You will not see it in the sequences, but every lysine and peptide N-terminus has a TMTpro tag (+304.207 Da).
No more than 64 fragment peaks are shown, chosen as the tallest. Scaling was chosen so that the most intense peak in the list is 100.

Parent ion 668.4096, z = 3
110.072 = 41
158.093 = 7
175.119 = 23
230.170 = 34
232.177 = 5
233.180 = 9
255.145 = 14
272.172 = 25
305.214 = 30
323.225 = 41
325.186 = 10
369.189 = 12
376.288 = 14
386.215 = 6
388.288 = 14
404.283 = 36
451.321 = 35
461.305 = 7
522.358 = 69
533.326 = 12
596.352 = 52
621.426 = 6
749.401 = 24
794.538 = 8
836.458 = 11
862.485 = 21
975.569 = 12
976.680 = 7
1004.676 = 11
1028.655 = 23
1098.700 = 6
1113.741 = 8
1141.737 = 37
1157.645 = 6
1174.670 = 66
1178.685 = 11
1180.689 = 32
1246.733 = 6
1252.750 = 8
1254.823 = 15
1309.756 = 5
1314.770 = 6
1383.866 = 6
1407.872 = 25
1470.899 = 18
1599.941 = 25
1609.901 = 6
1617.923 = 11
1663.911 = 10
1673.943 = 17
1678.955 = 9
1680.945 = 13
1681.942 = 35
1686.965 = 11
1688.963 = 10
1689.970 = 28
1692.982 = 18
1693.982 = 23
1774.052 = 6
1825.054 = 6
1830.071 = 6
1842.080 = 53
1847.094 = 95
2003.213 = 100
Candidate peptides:
1. VESELIKPINPR (confidence 0.99)
PTMs: only the fixed ones
Molecular formula: C78[13C]14H157N19[15N]4O25
Theoretical neutral mass: 2002.2072 Da
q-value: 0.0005
Protein match: Vitamin K-dependent protein S (PROS1, P07225)
Protein positions: 434-445
Taxon: Homo sapiens
Order not fixed by the main ion series: P8-I9
Peak labels: 158.09 (y1-NH3); 175.12 (y1); 255.15 (y2-NH3); 272.17 (y2); 305.21 (cleaved tag); 325.19 (int(PIN)); 369.19 (y3-NH3); 376.29 (a1); 386.22 (y3); 404.28 (b1); 533.33 (b2); 596.35 (y5); 749.40 (b4); 862.49 (b5); 975.57 (b6); 1028.66 (y6); 1141.74 (y7); 1254.82 (y8); 1383.87 (y9); 1407.87 (b7); 1470.90 (y10); 1599.94 (y11); 2003.21 (parent)

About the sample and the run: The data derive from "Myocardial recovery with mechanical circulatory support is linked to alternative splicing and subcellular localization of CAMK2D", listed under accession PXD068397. Sample source (organism): Homo sapiens. Protease for the digest: trypsin. Data acquired on Q Exactive HF-X. Fragment peaks have been charge-reduced to 1+ wherever their charge could be determined.